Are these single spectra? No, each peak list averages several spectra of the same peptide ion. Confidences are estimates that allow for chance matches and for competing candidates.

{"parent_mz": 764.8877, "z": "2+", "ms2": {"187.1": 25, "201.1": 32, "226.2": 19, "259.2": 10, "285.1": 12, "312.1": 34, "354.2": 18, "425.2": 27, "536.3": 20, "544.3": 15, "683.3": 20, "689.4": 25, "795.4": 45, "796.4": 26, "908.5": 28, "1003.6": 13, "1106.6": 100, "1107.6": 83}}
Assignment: SDGYPTILFYPAGK [toss-up, 60%]
Marked peaks: 187.1 [y2-NH3] | 354.2 [y4-H2O] | 795.4 [y7] | 796.4 [y7 M+1] | 908.5 [y8] | 1106.6 [y10] | 1107.6 [y10 M+1]

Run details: Sampled organism(s): Zea mays. The method of fragmentation was HCD. Fragment tolerance: 0.5 m/z.